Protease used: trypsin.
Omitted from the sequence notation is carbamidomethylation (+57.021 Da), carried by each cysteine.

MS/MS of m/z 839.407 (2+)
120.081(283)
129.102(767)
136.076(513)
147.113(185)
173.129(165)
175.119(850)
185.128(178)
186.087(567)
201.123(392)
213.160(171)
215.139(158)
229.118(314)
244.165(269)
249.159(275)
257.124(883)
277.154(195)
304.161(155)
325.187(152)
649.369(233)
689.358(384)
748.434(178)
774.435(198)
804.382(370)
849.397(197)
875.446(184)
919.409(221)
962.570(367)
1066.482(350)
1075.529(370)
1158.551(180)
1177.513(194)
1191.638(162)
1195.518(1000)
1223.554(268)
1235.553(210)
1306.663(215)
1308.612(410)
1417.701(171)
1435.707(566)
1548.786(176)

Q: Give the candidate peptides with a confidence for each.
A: GQALIEFDDINSAER [99%]

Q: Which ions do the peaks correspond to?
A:
120.081: F immonium
175.119: y1
185.128: int(AL)
186.087: b2
201.123: int(DI-CO)
229.118: int(DI)
257.124: b3
304.161: y2
689.358: y6
804.382: y7
919.409: y8
1066.482: y9
1177.513: y10-H2O
1195.518: y10
1308.612: y11

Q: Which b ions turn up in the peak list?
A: b2 and b3.

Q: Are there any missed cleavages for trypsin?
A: No missed cleavages.

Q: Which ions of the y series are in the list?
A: y1, y2, y6, y7, y8, y9, y10 and y11.

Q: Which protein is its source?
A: Heterogeneous nuclear ribonucleoprotein l (Hnrnp l), putative (C4QB35), residues 64 to 78.